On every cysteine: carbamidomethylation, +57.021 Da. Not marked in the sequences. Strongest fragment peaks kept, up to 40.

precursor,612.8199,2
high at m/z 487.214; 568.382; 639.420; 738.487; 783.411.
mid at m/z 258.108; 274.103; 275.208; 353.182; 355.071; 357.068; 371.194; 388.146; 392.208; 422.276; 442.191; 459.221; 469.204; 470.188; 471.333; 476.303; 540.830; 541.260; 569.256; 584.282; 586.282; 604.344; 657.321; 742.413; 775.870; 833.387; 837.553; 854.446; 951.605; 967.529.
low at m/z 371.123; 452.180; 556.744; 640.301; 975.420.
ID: EQLAPTGQPAGR
Estimated confidence: probable
Theoretical neutral mass: 1223.6258 Da | Error: -0.5 ppm | Matched intensity: 15% | Cleavages seen: 3 of 11 | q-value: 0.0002 | Organism: Myxococcus xanthus | Stretches of unproven order: E1-Q2, P5-R12
Explained peaks: [(783.411, "y_8"), (392.208, "y_8^2"), (854.446, "y_9"), (967.529, "y_10"), (258.108, "b_2"), (371.194, "b_3"), (353.182, "b_3-H2O")]

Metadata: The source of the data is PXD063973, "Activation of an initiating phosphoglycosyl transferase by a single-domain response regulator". In terms of species, the sample is from Myxococcus xanthus DK 1622. Recorded for this sample: strain: DK1622 background; material: cells. For digestion, trypsin was used. Which instrument and fragmentation? Orbitrap Exploris 480 and HCD.